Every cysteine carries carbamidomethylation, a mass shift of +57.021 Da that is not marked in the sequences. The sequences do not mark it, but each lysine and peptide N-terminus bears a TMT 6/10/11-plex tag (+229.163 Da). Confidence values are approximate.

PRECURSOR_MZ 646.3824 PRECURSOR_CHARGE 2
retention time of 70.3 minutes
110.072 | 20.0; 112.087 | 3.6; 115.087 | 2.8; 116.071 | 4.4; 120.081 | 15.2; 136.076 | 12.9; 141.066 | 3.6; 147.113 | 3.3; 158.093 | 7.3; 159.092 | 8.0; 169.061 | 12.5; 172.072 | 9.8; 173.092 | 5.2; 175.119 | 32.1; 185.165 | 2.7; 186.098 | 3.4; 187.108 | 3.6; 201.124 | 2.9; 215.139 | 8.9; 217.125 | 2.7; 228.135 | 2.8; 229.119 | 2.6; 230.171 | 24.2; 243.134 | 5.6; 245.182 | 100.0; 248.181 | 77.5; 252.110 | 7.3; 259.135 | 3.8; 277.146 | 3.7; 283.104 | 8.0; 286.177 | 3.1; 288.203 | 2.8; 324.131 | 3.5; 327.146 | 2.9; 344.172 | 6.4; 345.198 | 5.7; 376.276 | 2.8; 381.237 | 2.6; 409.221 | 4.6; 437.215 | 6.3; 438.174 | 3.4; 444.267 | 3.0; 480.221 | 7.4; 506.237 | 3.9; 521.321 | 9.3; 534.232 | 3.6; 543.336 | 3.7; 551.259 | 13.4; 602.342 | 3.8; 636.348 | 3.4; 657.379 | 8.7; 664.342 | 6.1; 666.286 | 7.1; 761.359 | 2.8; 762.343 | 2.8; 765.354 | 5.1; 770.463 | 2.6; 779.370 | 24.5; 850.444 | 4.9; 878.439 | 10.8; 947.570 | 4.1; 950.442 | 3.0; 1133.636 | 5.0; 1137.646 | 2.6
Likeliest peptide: DVVNITFVR (probable)
Molecular formula: C56[13C]4H99N14[15N]O16; Precursor error: +0.3 ppm; Matched intensity: 19%; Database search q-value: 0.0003; Protein: Adrenodoxin-like protein 2, mitochondrial (Fdx2, Q8SZA8); Position in protein: 39-47
Assignments:
m/z 175.119: y1
m/z 230.171: cleaved tag
m/z 120.081: immonium F
m/z 657.379: b4
m/z 158.093: y1-NH3
m/z 345.198: b1
m/z 947.570: y8
m/z 543.336: b3
m/z 112.087: immonium R-NH3
m/z 444.267: b2
m/z 770.463: b5

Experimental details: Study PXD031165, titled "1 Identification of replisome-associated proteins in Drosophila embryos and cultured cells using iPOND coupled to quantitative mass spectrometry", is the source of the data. The sample comes from Drosophila melanogaster. Experimental condition: extract: iPOND streptavidin pull-down of EdU-labelled nascent chromatin; multiplexed conditions: EdU pulse and thymidine chase replicates. Proteolysis: trypsin. Method used for fragmentation: HCD.